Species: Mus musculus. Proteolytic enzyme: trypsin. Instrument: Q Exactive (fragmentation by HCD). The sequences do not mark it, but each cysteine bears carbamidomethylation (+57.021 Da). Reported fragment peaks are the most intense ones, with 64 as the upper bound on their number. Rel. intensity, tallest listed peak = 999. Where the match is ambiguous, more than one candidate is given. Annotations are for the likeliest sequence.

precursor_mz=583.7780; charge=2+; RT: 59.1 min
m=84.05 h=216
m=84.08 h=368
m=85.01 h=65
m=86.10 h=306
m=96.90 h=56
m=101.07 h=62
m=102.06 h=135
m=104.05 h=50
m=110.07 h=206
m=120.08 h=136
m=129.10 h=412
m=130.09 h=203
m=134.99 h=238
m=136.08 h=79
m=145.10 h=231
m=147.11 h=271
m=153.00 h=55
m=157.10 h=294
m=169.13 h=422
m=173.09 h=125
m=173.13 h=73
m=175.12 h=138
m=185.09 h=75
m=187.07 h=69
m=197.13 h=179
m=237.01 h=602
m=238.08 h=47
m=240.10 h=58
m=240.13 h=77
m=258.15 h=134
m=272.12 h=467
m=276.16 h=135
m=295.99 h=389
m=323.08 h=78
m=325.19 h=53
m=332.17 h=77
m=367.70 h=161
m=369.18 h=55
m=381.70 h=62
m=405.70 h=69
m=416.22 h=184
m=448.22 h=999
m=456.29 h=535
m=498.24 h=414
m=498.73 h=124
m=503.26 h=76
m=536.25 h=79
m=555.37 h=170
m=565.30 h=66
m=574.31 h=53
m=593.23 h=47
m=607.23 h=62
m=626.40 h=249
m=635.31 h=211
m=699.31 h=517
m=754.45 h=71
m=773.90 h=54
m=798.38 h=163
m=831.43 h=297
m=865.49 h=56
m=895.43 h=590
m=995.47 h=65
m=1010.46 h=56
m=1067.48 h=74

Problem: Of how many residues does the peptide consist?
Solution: It has 10 residues.

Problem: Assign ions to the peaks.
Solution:
* 536.25 = y4
* 699.31 = y5
* 798.38 = y6
* 895.43 = y7
* 448.22 = y7++
* 1010.46 = y8
* 1067.48 = y9
* 157.10 = b2
* 272.12 = b3
* 369.18 = b4
* 635.31 = y5-CH4SO
* 831.43 = y7-CH4SO
* 416.22 = y7-CH4SO++
* 129.10 = a2
* 104.05 = imm(M)
* 136.08 = imm(Y)

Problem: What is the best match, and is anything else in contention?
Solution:
1. VGDPVYRM(ox)VD | high, 99%

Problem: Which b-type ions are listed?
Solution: b2, b3 and b4.

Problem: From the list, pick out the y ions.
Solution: y4, y5, y6, y7, y8 and y9.

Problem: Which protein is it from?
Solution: Mitochondrial amidoxime reducing component 2 (Mtarc2, Q922Q1), residues 329 to 338.